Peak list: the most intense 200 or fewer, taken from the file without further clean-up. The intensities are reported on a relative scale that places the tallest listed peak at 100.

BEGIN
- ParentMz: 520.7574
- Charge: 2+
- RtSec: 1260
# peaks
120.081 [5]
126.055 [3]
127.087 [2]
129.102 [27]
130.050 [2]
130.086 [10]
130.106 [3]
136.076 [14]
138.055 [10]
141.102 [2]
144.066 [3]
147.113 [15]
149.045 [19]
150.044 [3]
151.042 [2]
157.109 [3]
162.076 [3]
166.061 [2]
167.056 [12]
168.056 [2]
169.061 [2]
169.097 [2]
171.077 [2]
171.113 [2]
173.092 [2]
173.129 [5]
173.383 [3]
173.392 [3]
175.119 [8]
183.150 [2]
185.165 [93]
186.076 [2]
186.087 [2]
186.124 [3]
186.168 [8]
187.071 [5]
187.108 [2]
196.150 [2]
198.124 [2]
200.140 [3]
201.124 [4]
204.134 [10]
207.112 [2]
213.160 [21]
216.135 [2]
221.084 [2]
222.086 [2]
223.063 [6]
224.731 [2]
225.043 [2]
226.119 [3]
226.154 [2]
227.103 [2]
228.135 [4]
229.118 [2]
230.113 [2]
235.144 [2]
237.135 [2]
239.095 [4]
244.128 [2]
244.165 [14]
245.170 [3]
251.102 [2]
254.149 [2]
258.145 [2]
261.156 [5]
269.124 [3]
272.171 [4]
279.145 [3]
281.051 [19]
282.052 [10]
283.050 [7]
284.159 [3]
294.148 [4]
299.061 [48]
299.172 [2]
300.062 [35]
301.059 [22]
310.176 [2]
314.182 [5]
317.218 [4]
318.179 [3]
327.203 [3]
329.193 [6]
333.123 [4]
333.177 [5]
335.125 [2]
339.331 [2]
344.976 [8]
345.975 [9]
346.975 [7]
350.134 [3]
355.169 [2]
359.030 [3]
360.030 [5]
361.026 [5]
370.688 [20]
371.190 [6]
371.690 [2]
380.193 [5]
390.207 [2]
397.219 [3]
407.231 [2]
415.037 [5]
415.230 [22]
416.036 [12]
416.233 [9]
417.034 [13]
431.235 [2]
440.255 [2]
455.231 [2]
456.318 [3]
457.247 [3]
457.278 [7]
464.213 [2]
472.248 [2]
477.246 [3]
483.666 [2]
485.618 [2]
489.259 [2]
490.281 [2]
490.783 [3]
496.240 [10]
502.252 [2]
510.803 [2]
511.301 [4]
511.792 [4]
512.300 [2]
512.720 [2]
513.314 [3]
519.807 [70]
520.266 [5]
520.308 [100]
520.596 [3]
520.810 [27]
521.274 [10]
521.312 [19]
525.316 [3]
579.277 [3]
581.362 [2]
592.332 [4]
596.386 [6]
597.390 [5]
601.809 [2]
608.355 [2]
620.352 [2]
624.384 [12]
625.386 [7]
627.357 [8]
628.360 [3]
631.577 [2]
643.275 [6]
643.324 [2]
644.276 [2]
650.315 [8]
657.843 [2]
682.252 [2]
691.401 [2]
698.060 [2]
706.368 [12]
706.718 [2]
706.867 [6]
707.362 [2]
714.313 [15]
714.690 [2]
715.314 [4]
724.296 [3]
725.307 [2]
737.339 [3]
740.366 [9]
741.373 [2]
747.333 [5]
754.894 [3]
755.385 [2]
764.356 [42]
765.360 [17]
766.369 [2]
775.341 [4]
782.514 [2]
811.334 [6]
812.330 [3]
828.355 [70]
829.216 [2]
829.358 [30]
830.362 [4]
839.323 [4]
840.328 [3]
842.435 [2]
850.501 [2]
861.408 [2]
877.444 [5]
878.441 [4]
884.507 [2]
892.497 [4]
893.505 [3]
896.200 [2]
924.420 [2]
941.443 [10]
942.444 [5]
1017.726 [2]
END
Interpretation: VINAM[+15.9949]YGEK (firm, 98%)
Formula: C45H73N11O15S; Precursor error: -0.6 ppm; Matched intensity: 31%; Cleavages seen: 7 of 8; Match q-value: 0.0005; Observed mass: 1039.500 Da; Order taken from the database: G7-E8
Matched peaks: 147.113 = y1, 333.177 = y3, 496.240 = y4, 643.275 = y5, 714.313 = y6, 828.355 = y7, 941.443 = y8, 213.160 = b2, 327.203 = b3, 129.102 = y1-H2O, 130.086 = y1-NH3, 258.145 = y2-H2O, 579.277 = y5-CH4SO, 650.315 = y6-CH4SO, 764.356 = y7-CH4SO, 811.334 = y7-NH3, 877.444 = y8-CH4SO, 924.420 = y8-NH3, 310.176 = b3-NH3, 185.165 = a2, 299.172 = internal INA, 333.123 = internal NAM[+15.9949], 350.134 = internal YGE, 136.076 = imm Y, 130.106 = y1-H2O iso1, 644.276 = y5 iso1, 715.314 = y6 iso1, 765.360 = y7-CH4SO iso1, 766.369 = y7-CH4SO iso2, 812.330 = y7-NH3 iso1, 829.358 = y7 iso1, 830.362 = y7 iso2, 878.441 = y8-CH4SO iso1, 942.444 = y8 iso1

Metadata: Experimental condition: organism: human gut microbiota; material: fecal microbes (stool). Proteins were proteolysed with trypsin. Acquisition: HCD on Orbitrap Fusion.